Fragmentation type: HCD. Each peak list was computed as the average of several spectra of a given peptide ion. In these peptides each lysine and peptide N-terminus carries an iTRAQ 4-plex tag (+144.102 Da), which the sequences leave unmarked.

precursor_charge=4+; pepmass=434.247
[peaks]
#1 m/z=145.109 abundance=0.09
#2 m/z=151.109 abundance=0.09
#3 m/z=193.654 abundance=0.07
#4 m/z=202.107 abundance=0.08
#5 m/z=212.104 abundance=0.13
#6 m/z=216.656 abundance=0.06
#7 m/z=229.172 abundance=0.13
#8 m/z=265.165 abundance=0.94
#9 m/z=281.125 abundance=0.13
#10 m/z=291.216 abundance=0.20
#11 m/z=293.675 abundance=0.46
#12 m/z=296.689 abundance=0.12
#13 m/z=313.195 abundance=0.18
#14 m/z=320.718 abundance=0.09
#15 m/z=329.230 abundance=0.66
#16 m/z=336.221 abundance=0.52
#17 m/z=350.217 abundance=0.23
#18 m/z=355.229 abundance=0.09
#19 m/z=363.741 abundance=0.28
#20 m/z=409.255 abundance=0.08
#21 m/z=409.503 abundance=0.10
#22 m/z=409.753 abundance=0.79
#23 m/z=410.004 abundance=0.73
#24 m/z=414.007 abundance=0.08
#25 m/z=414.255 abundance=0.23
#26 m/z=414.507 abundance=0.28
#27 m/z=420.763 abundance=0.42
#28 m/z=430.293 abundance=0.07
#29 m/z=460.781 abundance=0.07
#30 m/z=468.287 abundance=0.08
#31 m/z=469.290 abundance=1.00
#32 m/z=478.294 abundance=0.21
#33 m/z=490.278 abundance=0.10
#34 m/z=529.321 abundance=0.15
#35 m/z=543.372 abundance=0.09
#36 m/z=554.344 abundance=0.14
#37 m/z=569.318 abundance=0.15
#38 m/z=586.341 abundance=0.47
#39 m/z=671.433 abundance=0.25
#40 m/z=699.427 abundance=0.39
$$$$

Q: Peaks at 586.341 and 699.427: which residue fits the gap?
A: Gap of 113.086 observed, consistent with residue mass 113.084 for leucine or isoleucine (L/I).

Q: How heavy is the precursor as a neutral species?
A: It comes to 1732.959 Da, via (m/z − 1.00728) × 4.

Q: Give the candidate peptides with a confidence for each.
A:
* RLDGLPNS[Phospho]PIRK (prob. 99%)

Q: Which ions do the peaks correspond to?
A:
- intact tag, 145.109
- b1++, 151.109
- internal-PN, 212.104
- b3++, 265.165
- y1, 291.216
- b4++, 293.675
- y4-NH3++, 320.718
- y4++, 329.230
- b5++, 350.217
- y5-H3PO4++, 363.741
- prec-H3PO4++++, 409.753
- prec-H3PO4++++ iso1, 410.004
- y6-H3PO4++, 420.763
- y2-NH3, 430.293
- y7-H3PO4++, 469.290
- b8-H3PO4++, 490.278
- b3, 529.321
- y3-NH3, 543.372
- y9-H3PO4++, 554.344
- b4-NH3, 569.318
- b4, 586.341
- a5, 671.433
- b5, 699.427